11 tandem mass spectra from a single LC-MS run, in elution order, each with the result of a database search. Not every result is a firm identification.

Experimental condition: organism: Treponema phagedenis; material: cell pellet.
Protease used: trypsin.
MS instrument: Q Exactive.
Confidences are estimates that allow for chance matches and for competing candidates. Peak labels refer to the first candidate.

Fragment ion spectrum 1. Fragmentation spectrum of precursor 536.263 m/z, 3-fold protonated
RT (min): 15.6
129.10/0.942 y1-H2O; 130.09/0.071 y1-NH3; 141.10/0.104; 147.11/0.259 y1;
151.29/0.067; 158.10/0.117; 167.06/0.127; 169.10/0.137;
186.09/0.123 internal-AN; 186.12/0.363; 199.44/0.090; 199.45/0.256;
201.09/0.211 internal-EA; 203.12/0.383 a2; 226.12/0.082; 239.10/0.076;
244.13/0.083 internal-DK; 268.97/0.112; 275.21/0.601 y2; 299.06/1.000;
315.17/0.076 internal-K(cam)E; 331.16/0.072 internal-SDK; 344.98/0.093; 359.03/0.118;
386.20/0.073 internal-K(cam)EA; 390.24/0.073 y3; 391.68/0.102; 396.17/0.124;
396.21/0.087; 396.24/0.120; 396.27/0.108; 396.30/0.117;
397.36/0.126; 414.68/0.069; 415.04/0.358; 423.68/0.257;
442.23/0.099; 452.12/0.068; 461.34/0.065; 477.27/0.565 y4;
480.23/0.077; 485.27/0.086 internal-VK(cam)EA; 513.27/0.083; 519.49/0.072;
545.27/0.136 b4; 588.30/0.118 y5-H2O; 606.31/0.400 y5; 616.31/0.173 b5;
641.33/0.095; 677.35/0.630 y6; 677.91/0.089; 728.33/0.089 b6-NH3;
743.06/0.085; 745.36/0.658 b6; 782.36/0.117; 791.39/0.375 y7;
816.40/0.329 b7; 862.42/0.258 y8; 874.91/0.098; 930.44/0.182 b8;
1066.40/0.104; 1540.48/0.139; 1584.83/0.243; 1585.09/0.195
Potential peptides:
- MVK(cam)EAEANAESDKK	0.55
- (cam)-MVKEAEANAESDKK	0.15
- another sequence or form	0.30
The peaks do not settle the modification site.

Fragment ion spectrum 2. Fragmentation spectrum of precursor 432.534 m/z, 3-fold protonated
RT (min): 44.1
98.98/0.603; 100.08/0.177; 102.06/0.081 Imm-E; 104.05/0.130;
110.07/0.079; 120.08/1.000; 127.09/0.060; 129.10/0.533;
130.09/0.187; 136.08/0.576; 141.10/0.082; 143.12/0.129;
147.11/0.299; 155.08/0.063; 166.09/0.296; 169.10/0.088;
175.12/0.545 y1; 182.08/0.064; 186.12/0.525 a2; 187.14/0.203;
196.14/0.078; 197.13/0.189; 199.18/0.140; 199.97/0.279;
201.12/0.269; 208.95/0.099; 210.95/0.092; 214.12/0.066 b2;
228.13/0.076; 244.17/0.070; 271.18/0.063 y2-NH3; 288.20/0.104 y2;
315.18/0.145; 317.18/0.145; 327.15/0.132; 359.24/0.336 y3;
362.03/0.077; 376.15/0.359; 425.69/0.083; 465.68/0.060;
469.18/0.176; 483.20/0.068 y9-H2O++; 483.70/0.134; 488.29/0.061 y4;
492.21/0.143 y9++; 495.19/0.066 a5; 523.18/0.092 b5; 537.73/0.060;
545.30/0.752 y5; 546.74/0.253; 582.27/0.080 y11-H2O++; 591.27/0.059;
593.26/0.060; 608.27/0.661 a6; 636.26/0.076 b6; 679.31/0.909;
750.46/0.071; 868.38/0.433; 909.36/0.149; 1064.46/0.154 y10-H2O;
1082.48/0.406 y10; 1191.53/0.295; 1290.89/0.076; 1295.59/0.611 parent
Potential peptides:
- NVVDGIDGEAIR plus a calcium ion in place of two protons (+37.947 Da), site not determined	0.90

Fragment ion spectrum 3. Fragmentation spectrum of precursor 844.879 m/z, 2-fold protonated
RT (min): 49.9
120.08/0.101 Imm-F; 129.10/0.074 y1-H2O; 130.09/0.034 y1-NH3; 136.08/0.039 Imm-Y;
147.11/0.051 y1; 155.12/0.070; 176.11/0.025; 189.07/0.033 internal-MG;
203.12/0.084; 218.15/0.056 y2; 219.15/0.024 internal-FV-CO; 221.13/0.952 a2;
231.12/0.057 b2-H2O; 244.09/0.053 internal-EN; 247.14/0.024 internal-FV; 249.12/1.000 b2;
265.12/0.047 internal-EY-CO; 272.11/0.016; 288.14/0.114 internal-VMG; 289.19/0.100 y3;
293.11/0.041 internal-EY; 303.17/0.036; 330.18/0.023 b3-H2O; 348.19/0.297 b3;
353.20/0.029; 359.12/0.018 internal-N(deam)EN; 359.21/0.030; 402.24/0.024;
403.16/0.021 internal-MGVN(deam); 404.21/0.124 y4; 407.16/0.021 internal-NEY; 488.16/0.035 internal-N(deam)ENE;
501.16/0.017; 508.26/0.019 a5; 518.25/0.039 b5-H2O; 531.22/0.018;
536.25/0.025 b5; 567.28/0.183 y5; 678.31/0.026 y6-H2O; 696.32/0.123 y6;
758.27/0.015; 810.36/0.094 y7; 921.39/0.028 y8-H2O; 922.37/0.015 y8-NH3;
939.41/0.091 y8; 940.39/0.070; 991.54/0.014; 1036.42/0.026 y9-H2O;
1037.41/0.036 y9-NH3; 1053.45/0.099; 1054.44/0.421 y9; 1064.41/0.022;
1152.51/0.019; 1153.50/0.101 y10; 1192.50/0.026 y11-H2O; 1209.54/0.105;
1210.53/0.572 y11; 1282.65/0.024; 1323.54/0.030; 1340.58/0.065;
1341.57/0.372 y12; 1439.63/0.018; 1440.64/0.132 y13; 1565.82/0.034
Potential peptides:
- TFVMGVN(deam)ENEYDAAK	0.95

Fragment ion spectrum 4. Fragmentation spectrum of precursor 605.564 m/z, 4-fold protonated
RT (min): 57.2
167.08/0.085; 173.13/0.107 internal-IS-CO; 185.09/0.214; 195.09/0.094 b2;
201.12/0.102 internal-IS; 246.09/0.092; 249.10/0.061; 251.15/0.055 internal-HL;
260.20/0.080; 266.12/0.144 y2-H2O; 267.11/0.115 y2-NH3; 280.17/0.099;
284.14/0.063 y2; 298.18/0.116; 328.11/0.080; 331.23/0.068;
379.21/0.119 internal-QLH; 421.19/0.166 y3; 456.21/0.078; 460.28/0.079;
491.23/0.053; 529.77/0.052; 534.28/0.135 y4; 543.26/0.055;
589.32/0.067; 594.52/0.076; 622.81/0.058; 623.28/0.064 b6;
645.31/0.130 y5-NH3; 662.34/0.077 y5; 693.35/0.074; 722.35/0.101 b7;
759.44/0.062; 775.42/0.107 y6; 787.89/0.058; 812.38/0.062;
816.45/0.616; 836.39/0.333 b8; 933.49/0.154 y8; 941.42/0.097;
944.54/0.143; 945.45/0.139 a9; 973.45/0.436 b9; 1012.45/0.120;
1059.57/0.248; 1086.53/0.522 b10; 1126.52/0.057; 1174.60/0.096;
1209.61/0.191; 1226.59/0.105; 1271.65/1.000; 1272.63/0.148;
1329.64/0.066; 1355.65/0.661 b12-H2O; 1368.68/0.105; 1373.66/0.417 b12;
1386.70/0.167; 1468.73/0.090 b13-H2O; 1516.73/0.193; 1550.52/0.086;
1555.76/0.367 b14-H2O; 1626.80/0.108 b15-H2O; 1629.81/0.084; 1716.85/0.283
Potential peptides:
- HGIEEGVNHLWTISALQLHQH	0.99

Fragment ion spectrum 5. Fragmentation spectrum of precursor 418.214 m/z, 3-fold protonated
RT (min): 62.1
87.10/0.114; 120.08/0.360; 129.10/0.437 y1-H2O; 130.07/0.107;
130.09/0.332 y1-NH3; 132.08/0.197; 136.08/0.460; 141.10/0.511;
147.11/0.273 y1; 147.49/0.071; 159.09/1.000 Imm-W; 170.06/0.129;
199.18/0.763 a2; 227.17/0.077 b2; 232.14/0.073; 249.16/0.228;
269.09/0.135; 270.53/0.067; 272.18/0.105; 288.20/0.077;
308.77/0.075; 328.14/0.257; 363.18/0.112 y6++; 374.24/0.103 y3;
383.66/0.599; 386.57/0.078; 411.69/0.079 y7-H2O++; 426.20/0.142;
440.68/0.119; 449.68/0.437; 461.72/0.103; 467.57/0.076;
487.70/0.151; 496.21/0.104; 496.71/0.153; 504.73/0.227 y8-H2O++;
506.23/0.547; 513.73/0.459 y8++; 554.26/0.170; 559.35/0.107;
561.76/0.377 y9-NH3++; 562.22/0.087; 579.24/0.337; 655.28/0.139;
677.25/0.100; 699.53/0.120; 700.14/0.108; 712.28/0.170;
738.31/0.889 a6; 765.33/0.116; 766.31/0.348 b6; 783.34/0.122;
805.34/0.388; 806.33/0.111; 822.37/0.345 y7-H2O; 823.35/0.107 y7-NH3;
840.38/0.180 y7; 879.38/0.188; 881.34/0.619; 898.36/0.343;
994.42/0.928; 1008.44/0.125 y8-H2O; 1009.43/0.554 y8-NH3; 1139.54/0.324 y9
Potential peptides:
- LIWDAEILNK plus a calcium ion in place of two protons (+37.947 Da), site not determined	0.90

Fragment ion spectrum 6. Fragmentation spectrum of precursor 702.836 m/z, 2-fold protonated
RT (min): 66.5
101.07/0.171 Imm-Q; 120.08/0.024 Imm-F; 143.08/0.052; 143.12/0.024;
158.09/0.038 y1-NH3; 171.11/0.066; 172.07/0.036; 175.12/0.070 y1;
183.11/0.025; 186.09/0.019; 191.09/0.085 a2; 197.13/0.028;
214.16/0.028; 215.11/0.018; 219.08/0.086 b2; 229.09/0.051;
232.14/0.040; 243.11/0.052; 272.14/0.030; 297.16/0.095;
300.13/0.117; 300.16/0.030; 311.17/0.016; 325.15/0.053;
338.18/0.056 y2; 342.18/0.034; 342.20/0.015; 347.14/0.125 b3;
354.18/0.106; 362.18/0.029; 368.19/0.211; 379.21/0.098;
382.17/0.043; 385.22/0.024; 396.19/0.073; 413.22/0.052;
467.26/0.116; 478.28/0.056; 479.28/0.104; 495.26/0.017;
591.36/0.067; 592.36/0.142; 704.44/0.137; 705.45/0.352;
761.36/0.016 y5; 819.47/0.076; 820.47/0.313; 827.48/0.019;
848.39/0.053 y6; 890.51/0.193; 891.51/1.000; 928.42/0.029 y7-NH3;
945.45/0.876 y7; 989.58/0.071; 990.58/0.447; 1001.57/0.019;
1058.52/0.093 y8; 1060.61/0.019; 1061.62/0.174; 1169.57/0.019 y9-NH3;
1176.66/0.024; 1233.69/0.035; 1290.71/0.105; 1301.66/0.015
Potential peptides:
- SMQIPSFFEYR	0.99

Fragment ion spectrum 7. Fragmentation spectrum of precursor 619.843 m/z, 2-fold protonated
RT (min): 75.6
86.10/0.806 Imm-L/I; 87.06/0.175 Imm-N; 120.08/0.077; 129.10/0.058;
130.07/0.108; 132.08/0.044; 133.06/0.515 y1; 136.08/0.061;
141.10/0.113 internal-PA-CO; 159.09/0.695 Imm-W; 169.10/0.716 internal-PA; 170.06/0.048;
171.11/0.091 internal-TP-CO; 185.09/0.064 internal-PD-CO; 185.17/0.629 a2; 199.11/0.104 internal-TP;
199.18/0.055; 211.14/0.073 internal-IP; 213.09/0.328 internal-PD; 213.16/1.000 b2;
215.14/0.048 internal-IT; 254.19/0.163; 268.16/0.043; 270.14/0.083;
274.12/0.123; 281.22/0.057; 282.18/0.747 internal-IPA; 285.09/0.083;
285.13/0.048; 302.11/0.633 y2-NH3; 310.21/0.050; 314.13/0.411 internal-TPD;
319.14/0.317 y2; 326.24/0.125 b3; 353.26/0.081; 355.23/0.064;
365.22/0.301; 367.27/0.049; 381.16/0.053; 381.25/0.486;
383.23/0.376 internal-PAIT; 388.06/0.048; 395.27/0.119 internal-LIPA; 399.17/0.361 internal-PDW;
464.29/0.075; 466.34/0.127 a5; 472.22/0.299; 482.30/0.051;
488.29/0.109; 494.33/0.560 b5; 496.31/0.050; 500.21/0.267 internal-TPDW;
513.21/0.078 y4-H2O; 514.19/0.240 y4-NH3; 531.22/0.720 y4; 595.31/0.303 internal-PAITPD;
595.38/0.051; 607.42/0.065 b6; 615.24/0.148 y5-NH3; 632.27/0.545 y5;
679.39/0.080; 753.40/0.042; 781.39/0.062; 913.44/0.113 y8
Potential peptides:
- VLIPAITPDWN	0.99

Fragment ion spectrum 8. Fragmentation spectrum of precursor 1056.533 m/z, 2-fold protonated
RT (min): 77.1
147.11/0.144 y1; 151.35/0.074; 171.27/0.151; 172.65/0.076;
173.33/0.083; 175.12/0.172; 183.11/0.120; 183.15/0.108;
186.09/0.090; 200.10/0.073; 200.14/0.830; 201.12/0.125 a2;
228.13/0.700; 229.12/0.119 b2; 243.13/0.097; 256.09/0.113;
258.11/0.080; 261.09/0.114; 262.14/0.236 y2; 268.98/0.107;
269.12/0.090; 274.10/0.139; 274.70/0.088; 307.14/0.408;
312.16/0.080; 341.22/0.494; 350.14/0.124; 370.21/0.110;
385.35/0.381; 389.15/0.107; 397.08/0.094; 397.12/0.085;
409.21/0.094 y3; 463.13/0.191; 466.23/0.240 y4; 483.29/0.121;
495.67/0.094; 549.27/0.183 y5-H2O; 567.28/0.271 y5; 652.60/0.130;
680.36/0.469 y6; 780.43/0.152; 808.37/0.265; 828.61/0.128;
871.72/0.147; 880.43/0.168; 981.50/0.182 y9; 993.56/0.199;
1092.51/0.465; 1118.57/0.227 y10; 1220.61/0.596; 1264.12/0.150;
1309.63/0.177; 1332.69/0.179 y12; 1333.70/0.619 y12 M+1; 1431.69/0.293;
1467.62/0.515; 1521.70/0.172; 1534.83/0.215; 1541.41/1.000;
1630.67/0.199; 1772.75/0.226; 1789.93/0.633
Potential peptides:
- LDYGESLLTHAMVLTGFDK via the M+2 peak	0.99

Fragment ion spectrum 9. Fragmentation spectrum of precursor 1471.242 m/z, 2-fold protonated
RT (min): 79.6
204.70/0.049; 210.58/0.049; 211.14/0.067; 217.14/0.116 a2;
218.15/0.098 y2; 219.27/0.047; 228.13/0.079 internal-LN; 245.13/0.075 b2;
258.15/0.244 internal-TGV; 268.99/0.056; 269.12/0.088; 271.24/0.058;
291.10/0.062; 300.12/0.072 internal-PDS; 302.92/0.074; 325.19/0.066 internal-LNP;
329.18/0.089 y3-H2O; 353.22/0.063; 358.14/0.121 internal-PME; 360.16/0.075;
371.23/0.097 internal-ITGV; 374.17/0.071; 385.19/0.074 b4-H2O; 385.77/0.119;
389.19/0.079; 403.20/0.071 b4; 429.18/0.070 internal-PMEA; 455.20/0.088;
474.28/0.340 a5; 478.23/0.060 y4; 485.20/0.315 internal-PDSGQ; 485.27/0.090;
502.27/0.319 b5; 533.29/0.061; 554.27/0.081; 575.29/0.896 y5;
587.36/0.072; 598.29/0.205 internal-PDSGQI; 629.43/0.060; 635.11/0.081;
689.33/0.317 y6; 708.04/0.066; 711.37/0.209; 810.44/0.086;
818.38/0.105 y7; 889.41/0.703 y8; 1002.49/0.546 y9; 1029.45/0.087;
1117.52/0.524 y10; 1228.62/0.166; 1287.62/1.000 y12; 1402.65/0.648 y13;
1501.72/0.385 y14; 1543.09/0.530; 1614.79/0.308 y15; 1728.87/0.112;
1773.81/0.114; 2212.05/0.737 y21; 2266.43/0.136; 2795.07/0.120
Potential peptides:
- MITGVLNPDSGQILVDGIDIAENPMEAK via the M+1 peak	0.98

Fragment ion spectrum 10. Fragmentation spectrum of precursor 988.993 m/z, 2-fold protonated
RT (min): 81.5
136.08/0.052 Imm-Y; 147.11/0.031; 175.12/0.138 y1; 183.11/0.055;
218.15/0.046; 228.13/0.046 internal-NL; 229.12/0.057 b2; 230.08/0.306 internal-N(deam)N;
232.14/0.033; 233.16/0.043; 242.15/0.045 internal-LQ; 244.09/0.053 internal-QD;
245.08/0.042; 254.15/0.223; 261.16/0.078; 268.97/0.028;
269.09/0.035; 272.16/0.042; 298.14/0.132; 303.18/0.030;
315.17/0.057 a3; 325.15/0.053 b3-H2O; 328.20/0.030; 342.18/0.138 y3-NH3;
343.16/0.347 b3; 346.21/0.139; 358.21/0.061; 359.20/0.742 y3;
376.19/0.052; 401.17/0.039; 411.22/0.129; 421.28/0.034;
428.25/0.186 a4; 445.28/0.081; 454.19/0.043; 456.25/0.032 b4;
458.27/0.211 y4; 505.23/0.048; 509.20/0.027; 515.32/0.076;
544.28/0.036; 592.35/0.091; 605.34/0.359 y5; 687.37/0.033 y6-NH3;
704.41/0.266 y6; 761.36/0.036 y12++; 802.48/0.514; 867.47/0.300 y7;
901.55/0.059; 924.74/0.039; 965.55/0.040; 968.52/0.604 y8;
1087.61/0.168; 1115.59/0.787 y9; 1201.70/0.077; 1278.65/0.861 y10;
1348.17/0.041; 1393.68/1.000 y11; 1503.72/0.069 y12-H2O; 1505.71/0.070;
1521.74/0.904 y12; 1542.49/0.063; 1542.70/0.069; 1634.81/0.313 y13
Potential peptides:
- LN(deam)NLQDYFTYVFVPSR	0.80
- LNN(deam)LQDYFTYVFVPSR	0.20
The peaks do not settle the modification site.

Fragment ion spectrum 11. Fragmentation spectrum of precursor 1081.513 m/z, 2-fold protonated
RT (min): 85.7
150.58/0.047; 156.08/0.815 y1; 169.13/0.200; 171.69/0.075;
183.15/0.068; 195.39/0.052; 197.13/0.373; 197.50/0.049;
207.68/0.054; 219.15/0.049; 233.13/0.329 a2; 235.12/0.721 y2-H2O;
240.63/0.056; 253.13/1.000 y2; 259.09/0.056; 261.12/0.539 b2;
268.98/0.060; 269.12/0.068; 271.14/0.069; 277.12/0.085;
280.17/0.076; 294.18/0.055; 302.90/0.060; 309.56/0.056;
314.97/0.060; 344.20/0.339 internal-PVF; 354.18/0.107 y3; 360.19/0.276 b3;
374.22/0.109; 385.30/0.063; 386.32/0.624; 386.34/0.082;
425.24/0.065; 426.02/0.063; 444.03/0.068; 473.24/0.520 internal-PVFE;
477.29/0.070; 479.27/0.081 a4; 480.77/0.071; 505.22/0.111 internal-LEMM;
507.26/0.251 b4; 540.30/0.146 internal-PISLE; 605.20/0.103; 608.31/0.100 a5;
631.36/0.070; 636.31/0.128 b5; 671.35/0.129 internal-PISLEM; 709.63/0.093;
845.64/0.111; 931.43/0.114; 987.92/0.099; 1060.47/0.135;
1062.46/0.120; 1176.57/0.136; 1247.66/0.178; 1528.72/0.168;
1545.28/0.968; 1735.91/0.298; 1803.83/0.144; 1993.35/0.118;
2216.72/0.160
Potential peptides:
- YPVFEPISLEMMEEITPH	0.85
- another sequence or form	0.15